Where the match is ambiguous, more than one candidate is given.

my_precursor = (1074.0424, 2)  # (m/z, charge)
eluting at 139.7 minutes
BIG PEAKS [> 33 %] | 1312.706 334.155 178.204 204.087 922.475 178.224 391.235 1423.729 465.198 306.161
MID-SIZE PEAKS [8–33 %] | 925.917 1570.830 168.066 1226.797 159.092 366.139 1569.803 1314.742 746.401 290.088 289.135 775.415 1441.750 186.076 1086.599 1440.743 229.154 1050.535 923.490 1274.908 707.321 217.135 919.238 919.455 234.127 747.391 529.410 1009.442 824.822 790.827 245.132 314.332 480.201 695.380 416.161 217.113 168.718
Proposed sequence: WFMLEQPEIQVAHFPFK, almost certain
Modified residues: none | Formula: C105H147N23O24S | Monoisotopic mass: 2146.0710 Da | Precursor mass error: -0.4 ppm | Matched intensity: 39% | Cleavages seen: 8 of 16 | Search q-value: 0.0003 | Neutral mass: 2146.070 Da
Fragment assignments: 159.092 [W immonium] | 306.161 [a2] | 334.155 [b2] | 391.235 [y3] | 465.198 [b3] | 707.321 [b5] | 746.401 [y6] | 1086.599 [y9] | 1312.706 [y11] | 1423.729 [y12-17] | 1440.743 [y12] | 1441.750 [y12 isotope] | 1569.803 [y13]

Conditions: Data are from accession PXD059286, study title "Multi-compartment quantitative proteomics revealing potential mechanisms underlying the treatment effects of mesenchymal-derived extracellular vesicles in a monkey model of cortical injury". Organism(s): Macaca mulatta. The sample: material: depleted plasma; health: cortical injury of primary motor cortex; time: 14 days after injury (before second infusion). enzyme=trypsin. The spectra come from Orbitrap Fusion Lumos, and fragmentation was by HCD.